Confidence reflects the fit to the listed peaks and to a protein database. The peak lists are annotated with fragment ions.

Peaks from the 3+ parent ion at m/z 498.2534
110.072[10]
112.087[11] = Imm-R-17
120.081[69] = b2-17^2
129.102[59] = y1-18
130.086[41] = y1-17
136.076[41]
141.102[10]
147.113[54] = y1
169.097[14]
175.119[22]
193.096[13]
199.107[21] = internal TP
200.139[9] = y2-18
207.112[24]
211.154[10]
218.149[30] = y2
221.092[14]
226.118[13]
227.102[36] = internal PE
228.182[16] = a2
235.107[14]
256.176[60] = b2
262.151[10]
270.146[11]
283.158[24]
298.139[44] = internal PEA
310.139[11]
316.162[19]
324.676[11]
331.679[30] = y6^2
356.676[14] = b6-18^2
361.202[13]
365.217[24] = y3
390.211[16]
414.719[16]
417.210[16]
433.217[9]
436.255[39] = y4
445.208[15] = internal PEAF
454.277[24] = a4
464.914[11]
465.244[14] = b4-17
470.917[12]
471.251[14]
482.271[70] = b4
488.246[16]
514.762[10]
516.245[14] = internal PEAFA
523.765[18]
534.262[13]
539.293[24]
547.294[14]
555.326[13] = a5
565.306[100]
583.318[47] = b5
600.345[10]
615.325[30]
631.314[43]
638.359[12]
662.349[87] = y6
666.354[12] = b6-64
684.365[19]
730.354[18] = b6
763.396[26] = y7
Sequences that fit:
- RVPETM[+15.9949]TPEAFAK 99%
Explained intensity: 57%; Observed mass: 1491.738 Da; Order not fixed by the main ion series: R1-V2, P3-E4, P8-E9

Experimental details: The proteins had been digested by trypsin. MS2 spectra: HCD, acquired on Q Exactive.